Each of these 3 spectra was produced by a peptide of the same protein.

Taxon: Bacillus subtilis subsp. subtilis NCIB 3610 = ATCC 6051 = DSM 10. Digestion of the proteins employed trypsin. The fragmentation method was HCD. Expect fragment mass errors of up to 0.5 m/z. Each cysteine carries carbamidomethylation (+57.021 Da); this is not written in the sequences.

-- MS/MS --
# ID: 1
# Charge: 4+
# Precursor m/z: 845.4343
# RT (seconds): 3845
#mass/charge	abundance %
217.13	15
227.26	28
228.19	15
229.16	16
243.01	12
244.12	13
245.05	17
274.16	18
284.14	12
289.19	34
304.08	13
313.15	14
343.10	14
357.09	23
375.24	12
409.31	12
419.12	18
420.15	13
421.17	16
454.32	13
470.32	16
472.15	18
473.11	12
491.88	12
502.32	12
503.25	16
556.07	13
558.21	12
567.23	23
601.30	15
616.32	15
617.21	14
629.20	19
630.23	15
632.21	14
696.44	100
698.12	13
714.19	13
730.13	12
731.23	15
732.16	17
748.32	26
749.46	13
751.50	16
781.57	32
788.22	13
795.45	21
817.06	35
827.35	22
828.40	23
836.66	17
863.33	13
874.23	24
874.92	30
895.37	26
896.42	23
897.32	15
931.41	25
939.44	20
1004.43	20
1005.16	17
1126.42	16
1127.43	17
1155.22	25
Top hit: ILADSEIQSLGPFFLDAGIPEEYKLEVDNR (prob. 99%)
Interpreted peaks:
b2: 227.26
y2: 289.19
y4: 503.25
b6: 629.20
y5: 632.21
y11(2+): 696.44
y13(2+): 781.57
y15(2+): 874.92
y16(2+): 931.41
b9-H2O: 939.44
y17(2+): 1004.43
y19(2+): 1126.42
b11: 1127.43
y20(2+): 1155.22

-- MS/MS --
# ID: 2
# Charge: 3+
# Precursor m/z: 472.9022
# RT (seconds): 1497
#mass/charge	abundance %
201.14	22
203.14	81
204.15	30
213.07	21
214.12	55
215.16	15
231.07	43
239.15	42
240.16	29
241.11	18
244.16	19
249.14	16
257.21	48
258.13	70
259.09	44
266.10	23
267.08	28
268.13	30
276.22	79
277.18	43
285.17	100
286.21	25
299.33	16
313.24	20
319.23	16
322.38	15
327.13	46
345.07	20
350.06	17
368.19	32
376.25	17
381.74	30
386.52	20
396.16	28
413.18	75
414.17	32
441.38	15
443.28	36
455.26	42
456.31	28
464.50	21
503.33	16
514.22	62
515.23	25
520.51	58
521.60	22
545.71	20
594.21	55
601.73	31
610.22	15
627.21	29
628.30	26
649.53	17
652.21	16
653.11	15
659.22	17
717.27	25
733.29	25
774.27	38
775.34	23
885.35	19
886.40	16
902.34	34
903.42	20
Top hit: TEFHQFITHEK (prob. 99%)
Interpreted peaks:
a2: 203.14
b2-H2O: 213.07
b2: 231.07
y2: 276.22
b5-H2O(2+): 313.24
b5(2+): 322.38
a3: 350.06
y3: 413.18
y4: 514.22
y8(2+): 520.51
y9(2+): 594.21
y6: 774.27
y6 isotope: 775.34
y7: 902.34

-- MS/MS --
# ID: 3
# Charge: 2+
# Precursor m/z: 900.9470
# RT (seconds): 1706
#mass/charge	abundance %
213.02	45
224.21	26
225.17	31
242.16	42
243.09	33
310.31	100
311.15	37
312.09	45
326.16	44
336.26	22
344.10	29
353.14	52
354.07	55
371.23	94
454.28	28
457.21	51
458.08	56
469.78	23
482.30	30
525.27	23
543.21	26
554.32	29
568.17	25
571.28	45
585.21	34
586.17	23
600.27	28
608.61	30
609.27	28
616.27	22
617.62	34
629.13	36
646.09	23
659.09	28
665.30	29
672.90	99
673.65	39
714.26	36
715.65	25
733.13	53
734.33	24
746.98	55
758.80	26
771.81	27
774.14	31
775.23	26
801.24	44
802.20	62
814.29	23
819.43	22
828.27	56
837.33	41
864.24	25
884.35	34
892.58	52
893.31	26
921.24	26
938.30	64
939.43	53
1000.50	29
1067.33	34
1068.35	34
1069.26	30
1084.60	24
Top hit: KLETVYEHSEQFYK (prob. 99%)
Interpreted peaks:
b2-H2O: 224.21
b2: 242.16
b3-H2O: 353.14
b3: 371.23
b4-H2O: 454.28
y3: 457.21
y7(2+): 469.78
a5: 543.21
b5-NH3: 554.32
y4-NH3: 568.17
b5: 571.28
y4: 585.21
y9(2+): 616.27
y10(2+): 665.30
y5: 714.26
b6: 734.33
y6: 801.24
y7: 938.30
b8: 1000.50
y8: 1067.33

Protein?
Uncharacterized EAL-domain containing protein YkuI (ykuI, O35014).

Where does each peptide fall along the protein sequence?
ILADSEIQSLGPFFLDAGIPEEYKLEVDNR (38-67), TEFHQFITHEK (252-262), KLETVYEHSEQFYK (264-277).

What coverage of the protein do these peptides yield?
55/407 residues (14%).